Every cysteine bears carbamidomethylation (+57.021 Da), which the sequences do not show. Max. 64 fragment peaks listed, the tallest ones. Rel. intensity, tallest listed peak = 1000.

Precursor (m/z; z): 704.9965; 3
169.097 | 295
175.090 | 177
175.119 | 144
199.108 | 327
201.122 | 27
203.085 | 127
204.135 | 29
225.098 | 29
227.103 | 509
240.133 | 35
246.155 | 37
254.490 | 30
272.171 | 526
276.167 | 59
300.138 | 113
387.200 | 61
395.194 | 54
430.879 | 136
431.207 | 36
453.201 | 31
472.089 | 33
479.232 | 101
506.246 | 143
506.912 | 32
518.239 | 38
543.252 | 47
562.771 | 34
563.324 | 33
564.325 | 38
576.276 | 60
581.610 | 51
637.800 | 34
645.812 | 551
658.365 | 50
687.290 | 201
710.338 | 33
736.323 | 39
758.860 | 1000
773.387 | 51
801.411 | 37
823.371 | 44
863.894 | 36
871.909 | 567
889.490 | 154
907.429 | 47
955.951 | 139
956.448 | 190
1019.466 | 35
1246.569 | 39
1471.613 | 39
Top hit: AMPAPEPEPPAHDDRTEPR, almost certain, 99%
Modifications: none
Formula: C89H137N27O31S
Theoretical neutral mass: 2111.9695 Da
Share of listed intensity explained: 76%
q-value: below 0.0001
Protein match: Serine/threonine protein kinase (MXAN_5116, Q1D253)
Residues: 350-368
Taxon: Myxococcus xanthus
Annotation: {"y(1)": 175.119, "y(2)": 272.171, "y(5)": 658.365, "y(6)": 773.387, "y(6)(2+)": 387.200, "y(11)(2+)": 645.812, "y(12)(2+)": 710.338, "y(13)(2+)": 758.860, "y(15)(2+)": 871.909, "y(16)(2+)": 907.429, "y(17)(2+)": 955.951, "b(2)": 203.085, "b(3)": 300.138, "b(8)": 823.371, "a(2)": 175.090, "internal PA": 169.097, "internal PE-28": 199.108, "internal PE": 227.103, "internal PAPE": 395.194, "internal PEPE": 453.201, "internal PPAHD": 518.239, "y(17)(2+) isotope": 956.448}

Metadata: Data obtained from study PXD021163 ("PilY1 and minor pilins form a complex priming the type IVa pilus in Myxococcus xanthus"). Organism: Myxococcus xanthus DK 1622. Sample conditions: strain: DK1622 derivative. Proteolysis: trypsin. The data come from Q Exactive.